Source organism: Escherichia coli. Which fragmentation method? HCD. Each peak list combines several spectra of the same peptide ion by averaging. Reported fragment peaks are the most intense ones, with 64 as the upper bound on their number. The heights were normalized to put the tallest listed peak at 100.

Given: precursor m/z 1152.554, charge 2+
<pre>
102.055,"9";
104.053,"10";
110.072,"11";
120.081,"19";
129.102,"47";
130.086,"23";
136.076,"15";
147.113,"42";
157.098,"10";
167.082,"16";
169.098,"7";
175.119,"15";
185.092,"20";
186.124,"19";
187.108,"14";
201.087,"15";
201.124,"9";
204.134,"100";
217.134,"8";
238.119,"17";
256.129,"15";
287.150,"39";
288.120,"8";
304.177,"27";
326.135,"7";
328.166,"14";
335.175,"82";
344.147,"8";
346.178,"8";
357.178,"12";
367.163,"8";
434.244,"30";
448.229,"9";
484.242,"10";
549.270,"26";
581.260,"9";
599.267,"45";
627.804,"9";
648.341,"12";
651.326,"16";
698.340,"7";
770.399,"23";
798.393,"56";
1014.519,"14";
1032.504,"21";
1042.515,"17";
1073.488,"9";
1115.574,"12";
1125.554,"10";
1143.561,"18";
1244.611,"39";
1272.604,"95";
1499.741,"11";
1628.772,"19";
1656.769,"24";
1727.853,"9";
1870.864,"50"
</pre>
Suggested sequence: FRPSYFPFTEPSAEVDVMGK
ID confidence: favoured, 80%
Close rivals: FRPSYFPFTEPSAEVN[Deamidated]VMGK (outside chance, 10%)
Explained peaks, assuming the first: {"204.134": "y(2)", "1272.604": "b(10)", "335.175": "y(3)", "798.393": "b(6)", "1870.864": "b(16)", "129.102": "y(1)-H2O", "599.267": "int. PSAEVD", "147.113": "y(1)", "287.150": "b(2)-NH3", "1244.611": "a(10)", "434.244": "y(4)", "304.177": "b(2)", "549.270": "y(5)", "1656.769": "b(14)", "770.399": "a(6)", "130.086": "y(1)-NH3", "1032.504": "y(10)", "185.092": "int. PS", "1628.772": "a(14)", "186.124": "y(2)-H2O", "120.081": "immonium F", "1143.561": "b(9)", "1042.515": "b(8)", "238.119": "int. PSA-H2O", "167.082": "int. PS-H2O", "651.326": "b(5)", "256.129": "int. PSA", "136.076": "immonium Y", "201.087": "int. AE", "187.108": "y(2)-NH3", "328.166": "int. PFT-H2O", "1014.519": "a(8)", "1115.574": "a(9)", "648.341": "y(6)", "484.242": "int. PSAEV", "157.098": "int. PS-CO", "1125.554": "b(9)-H2O", "104.053": "immonium M", "627.804": "b(10)-H2O++", "102.055": "immonium E", "344.147": "int. EVD", "346.178": "int. PFT", "288.120": "int. SAE", "326.135": "int. EVD-H2O"}